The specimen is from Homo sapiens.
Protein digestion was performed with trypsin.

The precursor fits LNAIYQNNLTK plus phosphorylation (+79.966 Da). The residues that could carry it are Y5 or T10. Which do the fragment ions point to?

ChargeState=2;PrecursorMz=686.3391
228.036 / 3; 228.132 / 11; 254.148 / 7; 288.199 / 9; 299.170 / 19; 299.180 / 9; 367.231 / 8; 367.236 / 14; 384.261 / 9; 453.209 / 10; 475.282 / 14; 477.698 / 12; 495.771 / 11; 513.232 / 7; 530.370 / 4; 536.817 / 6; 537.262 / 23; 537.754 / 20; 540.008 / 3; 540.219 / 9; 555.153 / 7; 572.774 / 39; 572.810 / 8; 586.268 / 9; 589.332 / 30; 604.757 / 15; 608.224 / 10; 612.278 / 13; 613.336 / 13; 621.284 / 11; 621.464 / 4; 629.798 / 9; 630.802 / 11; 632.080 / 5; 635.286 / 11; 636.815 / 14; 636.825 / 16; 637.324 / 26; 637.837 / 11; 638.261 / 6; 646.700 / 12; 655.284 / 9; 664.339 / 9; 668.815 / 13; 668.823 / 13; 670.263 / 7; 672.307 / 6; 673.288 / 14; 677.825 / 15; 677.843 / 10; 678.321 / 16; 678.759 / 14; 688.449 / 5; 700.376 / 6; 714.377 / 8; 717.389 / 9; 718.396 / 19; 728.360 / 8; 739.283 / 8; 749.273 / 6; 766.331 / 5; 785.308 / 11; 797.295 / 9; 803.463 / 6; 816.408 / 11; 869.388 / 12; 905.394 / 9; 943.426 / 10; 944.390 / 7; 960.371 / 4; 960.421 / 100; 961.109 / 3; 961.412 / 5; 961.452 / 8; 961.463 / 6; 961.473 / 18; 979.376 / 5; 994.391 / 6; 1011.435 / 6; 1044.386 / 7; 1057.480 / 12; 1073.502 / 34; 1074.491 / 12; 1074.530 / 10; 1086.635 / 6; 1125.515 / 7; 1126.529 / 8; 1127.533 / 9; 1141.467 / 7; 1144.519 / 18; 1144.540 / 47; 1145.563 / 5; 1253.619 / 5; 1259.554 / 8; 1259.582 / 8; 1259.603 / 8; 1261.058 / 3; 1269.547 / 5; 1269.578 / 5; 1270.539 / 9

y4 at 475.282, y5 at 589.332 and y6 at 717.389: consistent with Y5, not with T10. With the modification at Y5, the peptide reads LNAIY[Phospho]QNNLTK.

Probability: 99%
Peak assignments:
ion	m/z
b2	228.132
b3	299.170
y4	475.282
y8++	537.262
y9++	572.774
y5	589.332
y10-NH3++	621.284
y10++	629.798
b5-NH3	638.261
b5	655.284
precursor-NH3++	677.825
precursor-NH3++ M+1	678.321
y6	717.389
y7	960.421
b8-NH3	994.391
b8	1011.435
y8	1073.502
y9-H2O	1126.529
y9-H2O M+1	1127.533
y9	1144.540